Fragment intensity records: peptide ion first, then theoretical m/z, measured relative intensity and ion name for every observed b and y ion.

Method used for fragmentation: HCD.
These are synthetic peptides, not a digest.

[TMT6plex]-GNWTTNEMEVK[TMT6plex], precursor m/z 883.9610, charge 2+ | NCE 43
287.192|48.00 [b1] 376.276|87.01 [y1] 401.235|100.00 [b2] 475.344|43.99 [y2] 587.314|38.99 [b3]
604.387|18.99 [y3] 688.362|29.00 [b4] 735.427|15.00 [y4] 789.409|13.00 [b5] 864.470|7.00 [y5]
903.452|21.00 [b6] 978.513|6.00 [y6] 1032.495|23.00 [b7] 1079.560|5.00 [y7] 1163.535|8.00 [b8]
1180.608|5.00 [y8] 1292.578|8.00 [b9] 1366.687|1.00 [y9] 1391.646|2.00 [b10]

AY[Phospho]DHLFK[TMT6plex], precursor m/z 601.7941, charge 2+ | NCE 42
315.074|11.00 [b2] 376.276|56.01 [y1] 387.247|6.00 [y4^2] 430.101|18.01 [b3] 523.344|100.00 [y2]
566.276|1.00 [y6^2] 567.160|28.00 [b4] 636.428|39.99 [y3] 680.244|5.00 [b5] 773.487|3.00 [y4]

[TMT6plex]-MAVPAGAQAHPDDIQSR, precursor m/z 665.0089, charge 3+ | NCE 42
175.119|13.00 [y1] 262.151|4.00 [y2] 361.211|15.00 [b1] 390.210|5.00 [y3] 415.704|3.00 [y7^2]
432.248|52.98 [b2] 484.233|2.00 [y8^2] 503.294|37.99 [y4] 531.316|100.00 [b3] 582.313|1.00 [b10^2]
618.321|26.00 [y5] 628.369|2.00 [b4] 699.406|8.00 [b5] 733.348|7.00 [y6] 745.867|2.00 [b13^2]
756.428|23.00 [b6] 827.465|15.00 [b7] 830.400|49.00 [y7] 955.523|9.00 [b8] 967.459|5.00 [y8]
1026.560|4.00 [b9] 1038.496|3.00 [y9] 1462.703|1.00 [y14]

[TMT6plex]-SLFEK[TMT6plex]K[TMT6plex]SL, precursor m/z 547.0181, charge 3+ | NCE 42
317.202|100.00 [b1] 430.286|65.23 [b2] 467.328|30.44 [y4^2] 531.850|21.74 [y5^2] 532.331|26.10 [b5^2]
576.392|43.48 [y3] 577.355|43.48 [b3] 605.384|43.48 [y6^2] 661.926|39.14 [y7^2] 706.397|52.20 [b4]
933.650|4.35 [y4] 1062.692|4.35 [y5]

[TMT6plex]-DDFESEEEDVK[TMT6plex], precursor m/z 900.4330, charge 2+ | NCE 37
345.197|37.01 [b1] 376.276|75.00 [y1] 460.224|100.00 [b2] 475.344|93.02 [y2] 590.371|20.00 [y3]
607.292|18.99 [b3] 719.414|12.00 [y4] 736.335|37.01 [b4] 823.367|17.00 [b5] 848.456|11.00 [y5]
952.410|23.00 [b6] 977.499|5.00 [y6] 1064.531|14.00 [y7] 1081.452|17.00 [b7] 1193.573|5.00 [y8]
1210.495|12.00 [b8] 1325.522|43.99 [b9] 1340.642|12.00 [y9] 1424.590|7.00 [b10] 1455.669|4.00 [y10]